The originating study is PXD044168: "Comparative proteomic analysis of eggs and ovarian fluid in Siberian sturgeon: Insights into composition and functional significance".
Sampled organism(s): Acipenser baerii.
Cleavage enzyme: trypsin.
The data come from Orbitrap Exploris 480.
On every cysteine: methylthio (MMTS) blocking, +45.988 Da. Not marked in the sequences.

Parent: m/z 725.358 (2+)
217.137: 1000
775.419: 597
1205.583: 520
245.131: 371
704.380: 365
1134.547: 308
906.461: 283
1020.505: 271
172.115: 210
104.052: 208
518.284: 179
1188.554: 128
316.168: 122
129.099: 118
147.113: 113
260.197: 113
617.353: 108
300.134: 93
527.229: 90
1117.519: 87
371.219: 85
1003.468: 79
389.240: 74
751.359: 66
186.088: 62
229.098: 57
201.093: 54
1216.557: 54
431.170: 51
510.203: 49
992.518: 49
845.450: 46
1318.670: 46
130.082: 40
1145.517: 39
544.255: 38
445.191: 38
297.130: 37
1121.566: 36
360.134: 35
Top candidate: MLANNMASVEELK
Confidence in the match: firm, 99%
Mods: none; Formula: C60H104N16O21S2; Theoretical neutral mass: 1448.7003 Da; Share of listed intensity explained: 84%; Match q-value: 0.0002; Source protein: Pyruvate dehydrogenase E1 component subunit alpha (PDHA1, A0AAD8DF95); Residues: 333-345; Precursor neutral mass: 1448.701 Da
Assigned peaks: y1 (147.113), y2 (260.197), y3 (389.240), y4 (518.284), y5 (617.353), y6 (704.380), y7 (775.419), y8 (906.461), y9 (1020.505), y10 (1134.547), y11 (1205.583), y12 (1318.670), b2 (245.131), b3 (316.168), b5 (544.255), y9-NH3 (1003.468), y10-NH3 (1117.519), y11-NH3 (1188.554), b5-NH3 (527.229), a2 (217.137), int(AN) (186.088), int(NNM) (360.134), int(ANNM) (431.170), int(SVEE) (445.191), immonium M (104.052)